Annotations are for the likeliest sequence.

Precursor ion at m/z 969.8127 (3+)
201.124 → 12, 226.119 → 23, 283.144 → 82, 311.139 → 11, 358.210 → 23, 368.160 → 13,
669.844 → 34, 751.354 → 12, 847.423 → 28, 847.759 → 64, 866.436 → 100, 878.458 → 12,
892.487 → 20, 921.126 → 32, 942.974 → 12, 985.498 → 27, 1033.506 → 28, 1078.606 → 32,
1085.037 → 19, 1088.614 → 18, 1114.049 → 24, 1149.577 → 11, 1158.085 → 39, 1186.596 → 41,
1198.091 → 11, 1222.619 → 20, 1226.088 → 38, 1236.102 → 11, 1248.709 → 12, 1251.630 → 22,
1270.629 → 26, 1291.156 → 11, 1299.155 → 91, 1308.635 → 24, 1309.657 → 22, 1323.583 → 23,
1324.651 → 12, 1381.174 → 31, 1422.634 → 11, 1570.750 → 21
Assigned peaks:
669.844: y12++
942.974: y17++
1158.085: y21++
1186.596: y22++
1299.155: y25++
866.436: y25+++
311.139: b2
368.160: b3
1381.174: b26++
1149.577: y21-NH3++
283.144: a2
226.119: int GPA
Best match: FYGPAGPYGIFAGRDASRGLATFC(cam)LDK 90%
Modifications: carbamidomethylation on C24; Formula: C133H195N35O37S; Precursor error: -0.4 ppm; Intensity explained: 44%; Cleavages seen: 7 of 26; Protein: Membrane-associated progesterone receptor component 2 (PGRMC2, O15173); Taxon: Homo sapiens; Observed mass: 2906.416 Da; Residues the ladder does not order: F1-Y2, P4-A5, P7-I10, F11-D15, A16-D26

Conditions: The origin of the sample is Homo sapiens. Digestion was done with trypsin. Peptide fragmentation: HCD.